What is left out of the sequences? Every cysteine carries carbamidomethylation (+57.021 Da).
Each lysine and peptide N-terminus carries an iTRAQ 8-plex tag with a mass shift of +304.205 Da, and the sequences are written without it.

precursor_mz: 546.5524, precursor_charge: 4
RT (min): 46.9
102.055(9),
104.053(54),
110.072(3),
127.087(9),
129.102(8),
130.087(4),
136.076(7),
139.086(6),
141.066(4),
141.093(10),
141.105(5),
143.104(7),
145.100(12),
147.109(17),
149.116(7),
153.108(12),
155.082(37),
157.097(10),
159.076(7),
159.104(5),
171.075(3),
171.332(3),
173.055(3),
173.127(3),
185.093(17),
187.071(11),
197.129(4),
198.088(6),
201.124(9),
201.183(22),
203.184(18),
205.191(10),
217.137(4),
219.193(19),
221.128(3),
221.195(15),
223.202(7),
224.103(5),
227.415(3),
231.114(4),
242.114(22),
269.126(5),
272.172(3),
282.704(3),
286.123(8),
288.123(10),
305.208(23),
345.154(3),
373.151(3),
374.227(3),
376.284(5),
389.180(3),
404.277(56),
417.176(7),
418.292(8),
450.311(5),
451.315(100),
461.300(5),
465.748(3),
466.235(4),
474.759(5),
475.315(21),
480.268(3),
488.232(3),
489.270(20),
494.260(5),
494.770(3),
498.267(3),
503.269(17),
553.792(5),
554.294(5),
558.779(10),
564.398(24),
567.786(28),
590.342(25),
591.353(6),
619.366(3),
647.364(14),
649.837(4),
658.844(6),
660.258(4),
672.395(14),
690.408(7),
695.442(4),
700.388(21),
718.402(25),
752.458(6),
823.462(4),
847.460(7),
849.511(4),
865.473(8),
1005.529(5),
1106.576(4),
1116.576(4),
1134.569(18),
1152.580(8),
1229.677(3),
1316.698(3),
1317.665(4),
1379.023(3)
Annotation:
m/z 451.315: y1 +K
m/z 564.398: y2 +I
m/z 282.704: y2++
m/z 695.442: y3 +M
m/z 752.458: y4 +G
m/z 849.511: y5 +P
m/z 404.277: b1 +V
m/z 475.315: b2 +A
m/z 700.388: b5 +N[Ammonia-loss]GA
m/z 847.460: b6 +F
m/z 1005.529: b8 +TG
m/z 1134.569: b9 +E
m/z 1317.665: b11-NH3
m/z 376.284: a1
m/z 672.395: a5
m/z 1106.576: a9
m/z 224.103: internal SPG-H2O
m/z 242.114: internal SPG
m/z 286.123: internal PGM
m/z 373.151: internal N[Ammonia-loss]GAF
m/z 102.055: immonium E
m/z 104.053: immonium M
m/z 305.208: whole tag
Peptide call: VAN[Ammonia-loss]GAFTGEISPGMIK (favoured, 70%)
Measured neutral mass: 2182.180 Da

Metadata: This one is from Capra hircus. The peptides result from digestion with trypsin. The data come from Q Exactive HF.